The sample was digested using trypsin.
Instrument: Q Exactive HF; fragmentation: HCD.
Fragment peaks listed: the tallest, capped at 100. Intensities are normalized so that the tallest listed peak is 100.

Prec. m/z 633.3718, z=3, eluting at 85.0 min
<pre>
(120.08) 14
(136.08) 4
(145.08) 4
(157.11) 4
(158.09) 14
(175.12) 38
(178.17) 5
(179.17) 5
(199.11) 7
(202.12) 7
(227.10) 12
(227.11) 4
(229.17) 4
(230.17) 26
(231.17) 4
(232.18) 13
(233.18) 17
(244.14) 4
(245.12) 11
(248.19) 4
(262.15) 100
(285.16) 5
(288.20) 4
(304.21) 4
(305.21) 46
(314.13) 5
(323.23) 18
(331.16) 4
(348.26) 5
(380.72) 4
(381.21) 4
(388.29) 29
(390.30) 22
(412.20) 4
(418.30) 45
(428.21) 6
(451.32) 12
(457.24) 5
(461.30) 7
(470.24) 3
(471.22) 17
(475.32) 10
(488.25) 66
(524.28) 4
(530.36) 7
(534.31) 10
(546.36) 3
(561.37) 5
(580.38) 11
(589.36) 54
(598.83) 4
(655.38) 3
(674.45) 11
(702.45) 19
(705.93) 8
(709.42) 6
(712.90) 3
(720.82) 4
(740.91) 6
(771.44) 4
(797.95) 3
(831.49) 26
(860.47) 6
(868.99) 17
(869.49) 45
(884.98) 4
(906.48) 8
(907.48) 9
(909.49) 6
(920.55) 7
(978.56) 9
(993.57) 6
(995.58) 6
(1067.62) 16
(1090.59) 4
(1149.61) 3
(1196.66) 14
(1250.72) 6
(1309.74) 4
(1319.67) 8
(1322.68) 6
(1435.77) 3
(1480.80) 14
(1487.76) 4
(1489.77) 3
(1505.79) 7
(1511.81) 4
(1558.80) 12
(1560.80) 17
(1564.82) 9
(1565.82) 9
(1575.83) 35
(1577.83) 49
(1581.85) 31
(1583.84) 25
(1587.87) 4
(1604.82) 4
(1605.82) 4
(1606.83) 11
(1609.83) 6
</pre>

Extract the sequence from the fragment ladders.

The precursor is at m/z 633.3718, its charge is 3+, and its neutral mass is 1897.094 Da.

Beginning at water plus a proton (19.018), read the y ions from the C-terminus:
y1 175.12: +156.10 = R
y2 262.15: +87.03 = S
y4 488.25: +226.10 = a gap that could be E + P
y5 920.55: +432.30 = K(+304.21)
y6 1067.62: +147.07 = F
y7 1196.66: +129.04 = E
y8 1309.74: +113.08 = L/I
y10 1480.80: +171.06 = a gap that could be G + N
MH+ minus the last y ion: 417.30 = L/I with the terminal +304.21

b ladder (N-terminus first), start = proton (1.007):
b1 418.30: +417.29 = L/I with the terminal +304.21
b2 475.32: +57.02 = G
b3 589.36: +114.04 = N
b4 702.45: +113.09 = L/I
b5 831.49: +129.04 = E
b6 978.56: +147.07 = F

From these steps alone: [+304.2071]-LGNLEFK[+304.2071][226.10]SR. L = Leu or Ile.

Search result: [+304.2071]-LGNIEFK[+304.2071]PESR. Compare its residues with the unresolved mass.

The gap of 226.10 is PE, calculated 226.095.
The whole peptide comes to 1897.092 Da, against 1897.094 measured.

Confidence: 0.99
Fragment ions:
- immonium F, 120.08
- y1-18, 157.11
- y1-17, 158.09
- y1, 175.12
- internal PE-28, 199.11
- internal PE, 227.10
- y2-18, 244.14
- y2-17, 245.12
- y2, 262.15
- internal GNI, 285.16
- cleaved tag, 305.21
- internal PES, 314.13
- a1, 390.30
- b1, 418.30
- y4-18, 470.24
- y4-17, 471.22
- b2, 475.32
- y4, 488.25
- internal K[+304.2071]P, 530.36
- y6^2+, 534.31
- a3, 561.37
- internal FK[+304.2071], 580.38
- b3, 589.36
- y7^2+, 598.83
- y8^2+, 655.38
- a4, 674.45
- b4, 702.45
- b7^2+, 705.93
- internal EFK[+304.2071], 709.42
- y10^2+, 740.91
- b5, 831.49
- y5, 920.55
- b6, 978.56
- y6, 1067.62
- y7, 1196.66
- y8, 1309.74
- y10, 1480.80